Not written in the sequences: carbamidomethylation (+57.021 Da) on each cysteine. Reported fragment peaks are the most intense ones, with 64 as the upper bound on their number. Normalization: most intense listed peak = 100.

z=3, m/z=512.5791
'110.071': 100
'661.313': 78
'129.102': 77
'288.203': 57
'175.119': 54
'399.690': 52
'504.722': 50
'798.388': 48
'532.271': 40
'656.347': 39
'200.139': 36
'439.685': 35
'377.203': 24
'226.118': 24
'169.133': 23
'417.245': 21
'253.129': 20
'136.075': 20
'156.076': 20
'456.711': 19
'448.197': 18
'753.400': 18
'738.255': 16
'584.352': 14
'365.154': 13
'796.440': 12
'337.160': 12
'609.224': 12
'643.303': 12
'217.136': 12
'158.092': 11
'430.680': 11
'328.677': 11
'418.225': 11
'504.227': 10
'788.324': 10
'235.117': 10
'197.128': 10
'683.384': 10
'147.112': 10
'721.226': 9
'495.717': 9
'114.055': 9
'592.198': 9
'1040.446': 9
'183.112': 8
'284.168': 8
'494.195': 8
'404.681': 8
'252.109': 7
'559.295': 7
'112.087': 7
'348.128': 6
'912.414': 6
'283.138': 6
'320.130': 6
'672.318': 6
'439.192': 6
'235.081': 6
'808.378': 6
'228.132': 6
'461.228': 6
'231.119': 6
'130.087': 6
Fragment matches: 156.076 -> y1+ +H, 253.129 -> y2+ +P, 461.228 -> y4+ +HA, 231.119 -> y4++, 532.271 -> y5+ +A, 661.313 -> y6+ +E, 1040.446 -> y9+ +SYE, 643.303 -> y6-H2O+, 283.138 -> b3-NH3+, 110.071 -> immonium H, 136.075 -> immonium Y
ID: GNKPVSYEEAHAPH
Confidence: leaning, 75%
Alternatives: none in contention
Precursor neutral mass: 1534.715 Da

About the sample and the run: The sample was sourced from Mus musculus. Digestion: trypsin. Spectra were acquired by HCD fragmentation; the instrument was Orbitrap Exploris 480.